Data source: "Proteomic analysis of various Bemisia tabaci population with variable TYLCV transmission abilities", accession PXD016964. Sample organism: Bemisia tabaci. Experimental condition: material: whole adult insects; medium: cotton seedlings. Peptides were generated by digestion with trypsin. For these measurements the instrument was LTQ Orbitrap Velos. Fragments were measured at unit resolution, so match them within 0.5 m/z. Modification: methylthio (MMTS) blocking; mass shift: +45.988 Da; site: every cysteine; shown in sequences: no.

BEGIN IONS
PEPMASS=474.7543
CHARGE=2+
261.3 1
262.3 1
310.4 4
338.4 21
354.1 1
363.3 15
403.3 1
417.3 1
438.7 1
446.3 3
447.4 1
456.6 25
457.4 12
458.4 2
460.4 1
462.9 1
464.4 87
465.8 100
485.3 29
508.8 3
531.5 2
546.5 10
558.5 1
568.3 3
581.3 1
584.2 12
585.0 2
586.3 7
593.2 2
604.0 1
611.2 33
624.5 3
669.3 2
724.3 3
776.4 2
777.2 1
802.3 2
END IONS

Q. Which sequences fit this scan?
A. (-17.03)-QLLFTTDK, confident, 99%

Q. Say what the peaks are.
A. a3 310.4; b3 338.4; y3 363.3; y4-H2O 446.3; y4-H2O iso1 447.4; a4 457.4; y4 464.4; precursor-H2O^2 465.8; b4 485.3; b5-H2O 568.3; b5 586.3; y5 611.2; y6 724.3

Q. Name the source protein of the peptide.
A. Fructose-bisphosphate aldolase (BEMITA_LOCUS3829, A0A9P0A1T8), residues 61 to 68 (not unique: other genes encoding it, 1).

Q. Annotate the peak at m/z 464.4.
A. m/z 464.4 = y4; the last 4 residues (TTDK), charge 1+.

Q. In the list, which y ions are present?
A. y3, y4, y5 and y6.

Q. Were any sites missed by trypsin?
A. Count: 0.